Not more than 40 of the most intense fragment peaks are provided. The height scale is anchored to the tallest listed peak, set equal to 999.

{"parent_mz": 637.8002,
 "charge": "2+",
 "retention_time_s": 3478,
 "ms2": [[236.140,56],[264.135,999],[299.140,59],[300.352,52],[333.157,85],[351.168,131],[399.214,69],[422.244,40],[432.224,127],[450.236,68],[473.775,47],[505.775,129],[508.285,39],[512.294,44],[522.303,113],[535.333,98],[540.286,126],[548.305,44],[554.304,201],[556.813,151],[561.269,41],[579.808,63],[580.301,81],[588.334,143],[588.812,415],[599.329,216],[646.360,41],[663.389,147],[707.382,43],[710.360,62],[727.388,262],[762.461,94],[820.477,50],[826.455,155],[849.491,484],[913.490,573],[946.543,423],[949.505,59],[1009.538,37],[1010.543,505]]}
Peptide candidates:
1. S(+79.97)PPSVQSLAM(+15.99)R(+6.02)	99%
Modifications: phosphorylation on S1, oxidation on M10 and a heavy SILAC label on R11 | Formula: C43[13C]6H86N15O20PS | Share of listed intensity explained: 80% | Backbone bonds with an ion: 8 of 10 | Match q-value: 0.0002 | Order taken from the database: A9-R11
Ion assignments: 264.135 is b3-H3PO4, 351.168 is b4-H3PO4, 399.214 is y3, 450.236 is b5-H3PO4, 473.775 is y9-CH4SO 2+, 505.775 is y9 2+, 512.294 is y4, 522.303 is y10-CH4SO 2+, 535.333 is y5-CH4SO, 554.304 is y10 2+, 588.812 is p-H3PO4 2+, 599.329 is y5, 663.389 is y6-CH4SO, 710.360 is y6-NH3, 727.388 is y6, 762.461 is y7-CH4SO, 826.455 is y7, 849.491 is y8-CH4SO, 913.490 is y8, 946.543 is y9-CH4SO, 1010.543 is y9

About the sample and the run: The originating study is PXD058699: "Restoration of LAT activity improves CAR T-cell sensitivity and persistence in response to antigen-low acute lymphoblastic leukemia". In terms of species, the sample is from Homo sapiens. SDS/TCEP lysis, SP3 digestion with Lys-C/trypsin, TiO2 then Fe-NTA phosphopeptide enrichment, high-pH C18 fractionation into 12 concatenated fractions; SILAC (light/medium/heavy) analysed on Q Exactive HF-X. Conditions of this sample: strain: Jurkat (CD22BBz CAR clone) co-incubated with NALM6; material: cells; time: 15 min co-incubation; extract: phosphopeptides (TiO2 and Fe-NTA enrichment); fraction: high pH fraction 6. enzyme=trypsin. Instrument and fragmentation method: Q Exactive HF-X, HCD.